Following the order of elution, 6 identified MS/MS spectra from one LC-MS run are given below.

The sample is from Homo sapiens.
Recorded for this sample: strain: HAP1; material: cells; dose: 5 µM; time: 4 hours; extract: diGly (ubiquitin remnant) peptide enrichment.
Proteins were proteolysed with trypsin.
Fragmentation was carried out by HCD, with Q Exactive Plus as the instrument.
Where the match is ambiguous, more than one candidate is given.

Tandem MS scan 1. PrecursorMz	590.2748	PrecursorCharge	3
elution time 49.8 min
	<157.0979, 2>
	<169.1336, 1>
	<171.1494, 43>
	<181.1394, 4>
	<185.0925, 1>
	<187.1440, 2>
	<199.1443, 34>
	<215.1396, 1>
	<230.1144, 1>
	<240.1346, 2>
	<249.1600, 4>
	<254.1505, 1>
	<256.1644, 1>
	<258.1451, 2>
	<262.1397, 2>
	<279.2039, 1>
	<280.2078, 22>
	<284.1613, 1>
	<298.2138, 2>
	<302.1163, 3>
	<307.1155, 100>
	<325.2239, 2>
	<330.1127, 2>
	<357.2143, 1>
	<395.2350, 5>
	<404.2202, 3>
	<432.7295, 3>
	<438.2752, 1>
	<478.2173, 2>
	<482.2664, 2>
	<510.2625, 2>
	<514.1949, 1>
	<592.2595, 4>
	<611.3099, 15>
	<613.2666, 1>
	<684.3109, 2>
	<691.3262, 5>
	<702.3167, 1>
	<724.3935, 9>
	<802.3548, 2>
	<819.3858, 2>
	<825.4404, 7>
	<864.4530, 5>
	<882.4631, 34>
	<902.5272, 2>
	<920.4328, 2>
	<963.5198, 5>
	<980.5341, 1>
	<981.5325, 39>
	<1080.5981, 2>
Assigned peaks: 262.1397 = y2; 478.2173 = y4; 592.2595 = y5; 691.3262 = y6; 819.3858 = y7; 920.4328 = y8; 330.1127 = b2; 702.3167 = b6; 802.3548 = y7-NH3; 514.1949 = b4-H2O; 613.2666 = b5-H2O; 684.3109 = b6-H2O; 302.1163 = a2
Candidate: TC[+125.0477]TTVAFTQVNSEDK
Estimated confidence: 0.90
Species: Homo sapiens

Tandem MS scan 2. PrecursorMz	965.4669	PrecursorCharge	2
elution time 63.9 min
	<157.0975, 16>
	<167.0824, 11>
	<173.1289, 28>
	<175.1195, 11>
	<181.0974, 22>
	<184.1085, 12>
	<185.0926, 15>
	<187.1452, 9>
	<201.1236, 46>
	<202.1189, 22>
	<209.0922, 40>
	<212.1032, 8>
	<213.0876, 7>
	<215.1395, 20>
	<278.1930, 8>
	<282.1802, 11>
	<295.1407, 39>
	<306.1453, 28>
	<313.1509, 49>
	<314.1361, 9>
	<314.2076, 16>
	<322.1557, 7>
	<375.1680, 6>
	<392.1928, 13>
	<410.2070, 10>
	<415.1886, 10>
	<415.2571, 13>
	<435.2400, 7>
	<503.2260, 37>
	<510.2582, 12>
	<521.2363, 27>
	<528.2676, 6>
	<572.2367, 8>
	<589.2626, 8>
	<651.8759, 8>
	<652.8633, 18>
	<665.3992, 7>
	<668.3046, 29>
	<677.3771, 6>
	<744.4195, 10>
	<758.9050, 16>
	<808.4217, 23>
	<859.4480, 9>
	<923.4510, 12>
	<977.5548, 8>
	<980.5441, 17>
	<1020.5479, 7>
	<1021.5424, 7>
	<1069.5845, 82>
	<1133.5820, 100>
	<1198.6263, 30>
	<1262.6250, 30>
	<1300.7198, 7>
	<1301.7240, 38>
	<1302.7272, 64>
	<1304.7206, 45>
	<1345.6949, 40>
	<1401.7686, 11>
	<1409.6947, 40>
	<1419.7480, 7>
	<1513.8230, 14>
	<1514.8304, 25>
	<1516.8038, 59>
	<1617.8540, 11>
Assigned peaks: 175.1195 = y1; 322.1557 = y2; 435.2400 = y3; 677.3771 = y4; 808.4217 = y5; 923.4510 = y6; 1133.5820 = y8; 1262.6250 = y9; 1409.6947 = y10; 209.0922 = b2; 306.1453 = b3; 521.2363 = b5; 668.3046 = b6; 744.4195 = y5-CH4SO; 859.4480 = y6-CH4SO; 510.2582 = y7-NH3++; 1069.5845 = y8-CH4SO; 1198.6263 = y9-CH4SO; 1345.6949 = y10-CH4SO; 375.1680 = b4-H2O; 503.2260 = b5-H2O; 181.0974 = a2; 295.1407 = int PSQ-H2O; 313.1509 = int PSQ; 410.2070 = int PPSQ; 589.2626 = int PSQFE
Candidate: (-17.03)-QPPSQFEPLDMK(+114.04)LM(+15.99)R
Estimated confidence: 0.99
Bonds covered: 11 of 14
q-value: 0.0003
Species: Homo sapiens
Residues whose order the peaks leave open: Q1-P2, S4-Q5, P8-L9

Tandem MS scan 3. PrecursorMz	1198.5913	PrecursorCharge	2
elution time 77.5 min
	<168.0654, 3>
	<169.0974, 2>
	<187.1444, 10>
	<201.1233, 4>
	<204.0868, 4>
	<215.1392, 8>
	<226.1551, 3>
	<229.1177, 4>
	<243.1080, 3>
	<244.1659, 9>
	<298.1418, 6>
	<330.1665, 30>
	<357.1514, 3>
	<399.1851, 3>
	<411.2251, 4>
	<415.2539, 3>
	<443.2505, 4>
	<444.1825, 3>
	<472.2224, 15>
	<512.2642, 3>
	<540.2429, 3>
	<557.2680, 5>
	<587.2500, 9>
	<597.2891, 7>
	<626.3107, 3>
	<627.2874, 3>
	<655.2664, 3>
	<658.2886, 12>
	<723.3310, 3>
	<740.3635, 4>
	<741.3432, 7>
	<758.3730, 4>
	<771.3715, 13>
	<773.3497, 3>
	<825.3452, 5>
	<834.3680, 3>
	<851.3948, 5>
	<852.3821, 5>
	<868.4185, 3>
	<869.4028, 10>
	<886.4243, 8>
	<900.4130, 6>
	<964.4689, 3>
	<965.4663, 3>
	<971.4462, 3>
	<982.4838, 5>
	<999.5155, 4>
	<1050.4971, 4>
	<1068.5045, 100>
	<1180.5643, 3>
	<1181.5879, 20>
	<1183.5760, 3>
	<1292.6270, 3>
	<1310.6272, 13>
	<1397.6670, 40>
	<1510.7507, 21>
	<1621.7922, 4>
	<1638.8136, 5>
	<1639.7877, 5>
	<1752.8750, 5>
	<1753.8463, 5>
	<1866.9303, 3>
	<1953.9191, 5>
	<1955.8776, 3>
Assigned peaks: 244.1659 = y2; 472.2224 = y3; 587.2500 = y4; 658.2886 = y5; 771.3715 = y6; 900.4130 = y7; 971.4462 = y8; 1068.5045 = y9; 1181.5879 = y10; 1310.6272 = y11; 1397.6670 = y12; 1510.7507 = y13; 1638.8136 = y14; 1953.9191 = y17; 215.1392 = b2; 330.1665 = b3; 443.2505 = b4; 758.3730 = b7; 886.4243 = b8; 999.5155 = b9; 226.1551 = y2-H2O; 1050.4971 = y9-H2O; 1292.6270 = y11-H2O; 1621.7922 = y14-NH3; 626.3107 = b6-H2O; 740.3635 = b7-H2O; 741.3432 = b7-NH3; 868.4185 = b8-H2O; 869.4028 = b8-NH3; 982.4838 = b9-NH3; 187.1444 = a2; 415.2539 = a4; 169.0974 = int PA; 201.1233 = int LS; 229.1177 = int LD; 243.1080 = int NQ; 298.1418 = int PAE; 357.1514 = int NNQ; 411.2251 = int EIPA; 444.1825 = int SNNQ; 597.2891 = int PAELAD
Candidate: TLDLSNNQLSEIPAELADC[+125.0477]PK
Estimated confidence: 0.90
Species: Homo sapiens

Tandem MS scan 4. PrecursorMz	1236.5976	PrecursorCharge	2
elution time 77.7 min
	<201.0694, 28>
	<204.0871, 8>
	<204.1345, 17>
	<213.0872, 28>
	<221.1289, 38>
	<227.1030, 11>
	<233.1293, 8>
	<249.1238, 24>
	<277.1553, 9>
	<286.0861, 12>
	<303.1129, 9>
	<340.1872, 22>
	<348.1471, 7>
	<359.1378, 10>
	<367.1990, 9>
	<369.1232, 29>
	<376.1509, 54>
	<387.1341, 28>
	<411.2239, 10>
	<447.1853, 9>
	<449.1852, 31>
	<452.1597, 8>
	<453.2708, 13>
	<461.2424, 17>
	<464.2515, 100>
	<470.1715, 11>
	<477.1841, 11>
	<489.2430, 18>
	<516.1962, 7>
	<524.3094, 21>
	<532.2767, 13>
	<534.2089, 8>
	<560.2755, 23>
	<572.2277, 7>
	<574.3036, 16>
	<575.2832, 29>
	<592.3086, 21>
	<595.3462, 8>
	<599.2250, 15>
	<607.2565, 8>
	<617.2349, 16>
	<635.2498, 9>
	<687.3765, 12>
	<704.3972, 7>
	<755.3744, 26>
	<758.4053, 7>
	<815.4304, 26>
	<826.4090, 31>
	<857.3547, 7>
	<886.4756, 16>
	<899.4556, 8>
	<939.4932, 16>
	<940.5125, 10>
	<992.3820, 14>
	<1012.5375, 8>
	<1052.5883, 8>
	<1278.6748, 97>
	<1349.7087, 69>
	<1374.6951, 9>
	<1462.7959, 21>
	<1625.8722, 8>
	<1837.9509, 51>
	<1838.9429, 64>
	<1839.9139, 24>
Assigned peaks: 204.1345 = y2; 367.1990 = y3; 464.2515 = y4; 592.3086 = y5; 755.3744 = y6; 826.4090 = y7; 939.4932 = y8; 1052.5883 = y9; 1278.6748 = y11; 1349.7087 = y12; 1462.7959 = y13; 1625.8722 = y14; 1837.9509 = y16; 249.1238 = b2; 477.1841 = b3; 534.2089 = b4; 635.2498 = b5; 575.2832 = y5-NH3; 516.1962 = b4-H2O; 617.2349 = b5-H2O; 992.3820 = b8-H2O; 221.1289 = a2; 449.1852 = a3; 607.2565 = a5; 213.0872 = int PD; 227.1030 = int PE; 277.1553 = int YI; 286.0861 = int C[+125.0477]G; 340.1872 = int PEI; 369.1232 = int C[+125.0477]GT-H2O; 376.1509 = int PDY; 387.1341 = int C[+125.0477]GT; 411.2239 = int IAPE; 453.2708 = int PEII; 524.3094 = int PEIIA; 560.2755 = int PDYIA; 687.3765 = int PEIIAY; 1838.9429 = y16 isotope
Candidate: TFC[+125.0477]GTPDYIAPEIIAYQPYGK
Estimated confidence: 0.90

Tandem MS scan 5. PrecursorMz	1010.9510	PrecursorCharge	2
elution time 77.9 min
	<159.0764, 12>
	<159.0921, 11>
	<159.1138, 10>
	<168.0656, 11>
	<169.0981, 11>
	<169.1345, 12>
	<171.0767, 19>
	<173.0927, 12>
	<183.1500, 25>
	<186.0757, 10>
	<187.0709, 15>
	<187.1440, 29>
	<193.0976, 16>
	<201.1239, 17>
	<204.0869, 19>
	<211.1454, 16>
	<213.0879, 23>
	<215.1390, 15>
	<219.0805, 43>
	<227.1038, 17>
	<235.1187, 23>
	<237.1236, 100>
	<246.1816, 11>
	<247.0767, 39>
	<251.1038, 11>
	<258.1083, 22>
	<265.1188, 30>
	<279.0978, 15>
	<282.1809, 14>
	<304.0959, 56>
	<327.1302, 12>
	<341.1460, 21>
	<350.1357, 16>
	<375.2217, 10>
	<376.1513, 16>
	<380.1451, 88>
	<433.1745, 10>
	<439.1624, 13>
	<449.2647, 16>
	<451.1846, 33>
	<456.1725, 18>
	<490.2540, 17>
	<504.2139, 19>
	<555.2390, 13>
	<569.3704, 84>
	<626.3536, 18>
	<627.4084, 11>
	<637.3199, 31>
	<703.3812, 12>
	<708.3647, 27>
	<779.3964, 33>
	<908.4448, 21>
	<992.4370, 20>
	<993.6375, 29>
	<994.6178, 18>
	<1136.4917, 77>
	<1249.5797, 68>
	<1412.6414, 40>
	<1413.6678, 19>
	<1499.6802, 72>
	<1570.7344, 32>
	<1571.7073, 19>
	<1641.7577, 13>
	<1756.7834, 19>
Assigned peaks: 246.1816 = y2; 375.2217 = y3; 490.2540 = y4; 637.3199 = y5; 708.3647 = y6; 779.3964 = y7; 908.4448 = y8; 1136.4917 = y9; 1249.5797 = y10; 1412.6414 = y11; 1499.6802 = y12; 1570.7344 = y13; 1641.7577 = y14; 1756.7834 = y15; 265.1188 = b2; 380.1451 = b3; 451.1846 = b4; 433.1745 = b4-H2O; 504.2139 = b5-H2O; 237.1236 = a2; 159.0764 = int AS; 187.0709 = int DA; 251.1038 = int SY; 258.1083 = int DAA; 279.0978 = int YD; 350.1357 = int YDA
Candidate: TYDAASYIC[+125.0477]EAAFDEVK
Estimated confidence: 0.90
Species: Homo sapiens

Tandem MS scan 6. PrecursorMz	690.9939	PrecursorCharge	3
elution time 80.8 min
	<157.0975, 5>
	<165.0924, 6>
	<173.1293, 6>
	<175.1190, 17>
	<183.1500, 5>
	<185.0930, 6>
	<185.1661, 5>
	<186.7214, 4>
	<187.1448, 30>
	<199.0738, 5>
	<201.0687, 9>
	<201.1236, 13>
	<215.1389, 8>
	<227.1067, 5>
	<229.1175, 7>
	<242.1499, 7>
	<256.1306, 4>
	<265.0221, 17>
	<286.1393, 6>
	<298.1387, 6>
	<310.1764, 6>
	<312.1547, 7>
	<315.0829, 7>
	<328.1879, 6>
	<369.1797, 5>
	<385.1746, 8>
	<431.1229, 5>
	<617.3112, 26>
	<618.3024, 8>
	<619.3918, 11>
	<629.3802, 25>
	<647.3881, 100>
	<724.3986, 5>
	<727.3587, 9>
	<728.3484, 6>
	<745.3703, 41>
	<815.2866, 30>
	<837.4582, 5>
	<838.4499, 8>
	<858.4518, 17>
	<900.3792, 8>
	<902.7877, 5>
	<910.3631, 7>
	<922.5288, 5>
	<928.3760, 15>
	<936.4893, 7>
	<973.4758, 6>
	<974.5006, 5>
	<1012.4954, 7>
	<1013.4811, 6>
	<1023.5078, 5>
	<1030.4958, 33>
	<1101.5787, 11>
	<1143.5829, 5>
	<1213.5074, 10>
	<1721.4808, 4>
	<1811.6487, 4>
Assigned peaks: 175.1190 = y1; 617.3112 = y4; 745.3703 = y5; 858.4518 = y6; 973.4758 = y7; 1030.4958 = y8; 1143.5829 = y9; 185.0930 = b2; 256.1306 = b3; 385.1746 = b4; 815.2866 = b7; 928.3760 = b8; 1213.5074 = b11; 727.3587 = y5-H2O; 728.3484 = y5-NH3; 1012.4954 = y8-H2O; 1013.4811 = y8-NH3; 910.3631 = b8-H2O; 157.0975 = a2; 900.3792 = a8; 286.1393 = int LGD; 298.1387 = int PAE; 431.1229 = int SC[+125.0477]D
Candidate: SPAESC[+125.0477]DLLGDIQTC[+125.0477]IR
Estimated confidence: 0.90
Species: Homo sapiens